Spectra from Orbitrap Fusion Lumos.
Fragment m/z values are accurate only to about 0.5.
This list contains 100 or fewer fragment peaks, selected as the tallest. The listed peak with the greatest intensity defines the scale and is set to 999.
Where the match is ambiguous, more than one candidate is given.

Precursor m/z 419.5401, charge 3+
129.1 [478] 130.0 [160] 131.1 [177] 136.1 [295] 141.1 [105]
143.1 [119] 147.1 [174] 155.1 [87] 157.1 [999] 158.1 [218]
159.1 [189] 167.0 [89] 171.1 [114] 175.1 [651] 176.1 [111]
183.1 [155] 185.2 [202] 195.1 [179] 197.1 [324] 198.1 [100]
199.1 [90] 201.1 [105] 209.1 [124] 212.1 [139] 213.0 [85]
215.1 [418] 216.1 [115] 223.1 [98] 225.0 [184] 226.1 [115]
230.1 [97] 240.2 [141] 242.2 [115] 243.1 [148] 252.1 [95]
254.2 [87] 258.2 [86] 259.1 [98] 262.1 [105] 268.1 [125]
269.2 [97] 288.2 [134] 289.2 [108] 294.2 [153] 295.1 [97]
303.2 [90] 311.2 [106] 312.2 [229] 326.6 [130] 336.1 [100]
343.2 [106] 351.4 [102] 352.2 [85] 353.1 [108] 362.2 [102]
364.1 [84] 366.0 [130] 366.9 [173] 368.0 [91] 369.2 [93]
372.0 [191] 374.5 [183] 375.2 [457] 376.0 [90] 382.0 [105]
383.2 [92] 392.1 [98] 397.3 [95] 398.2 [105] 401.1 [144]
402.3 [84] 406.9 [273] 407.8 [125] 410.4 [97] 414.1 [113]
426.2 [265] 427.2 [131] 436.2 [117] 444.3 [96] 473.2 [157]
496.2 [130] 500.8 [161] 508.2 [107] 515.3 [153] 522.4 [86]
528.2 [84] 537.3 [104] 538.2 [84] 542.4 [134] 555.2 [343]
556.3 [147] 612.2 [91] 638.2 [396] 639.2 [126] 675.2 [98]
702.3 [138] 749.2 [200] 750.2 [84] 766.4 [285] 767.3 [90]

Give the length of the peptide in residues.
10 residues in total.

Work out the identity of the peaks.
mz,ion
175.1,y1
312.2,y2
426.2,y3
555.2,y4
185.2,b2
473.2,b8++
294.2,y2-H2O
157.1,a2 or y1-H2O
702.3,y5 or b6
556.3,y4 13C

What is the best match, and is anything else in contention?
ALELQM[Oxidation]ENHR
Conf.: high

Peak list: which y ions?
y1, y2, y3 and y4.